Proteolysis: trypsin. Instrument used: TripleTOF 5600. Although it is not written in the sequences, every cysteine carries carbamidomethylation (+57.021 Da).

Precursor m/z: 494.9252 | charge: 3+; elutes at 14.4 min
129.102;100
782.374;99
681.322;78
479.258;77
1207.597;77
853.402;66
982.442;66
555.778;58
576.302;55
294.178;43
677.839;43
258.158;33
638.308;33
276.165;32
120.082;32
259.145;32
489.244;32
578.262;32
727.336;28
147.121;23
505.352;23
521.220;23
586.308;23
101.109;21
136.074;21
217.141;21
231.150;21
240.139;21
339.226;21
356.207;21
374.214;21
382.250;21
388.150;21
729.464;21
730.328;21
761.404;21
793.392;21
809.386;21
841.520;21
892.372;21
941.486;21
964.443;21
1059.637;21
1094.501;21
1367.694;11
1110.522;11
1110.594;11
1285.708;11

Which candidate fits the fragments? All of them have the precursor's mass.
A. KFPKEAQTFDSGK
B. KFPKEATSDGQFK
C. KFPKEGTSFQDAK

Pick B, KFPKEATSDGQFK. In terms of matched b and y ions, the counts are 7 for A, 11 for B and 6 for C.

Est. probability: 0.99
Annotation:
101.109  a1
120.082  imm F
129.102  y1-H2O
240.139  y4++
258.158  b2-H2O
259.145  b2-NH3
294.178  y2
479.258  y4
489.244  parent-NH3+++
555.778  y10++
677.839  y12++
681.322  y6
782.374  y7
853.402  y8
964.443  y9-H2O
982.442  y9
1110.522  y10
1207.597  y11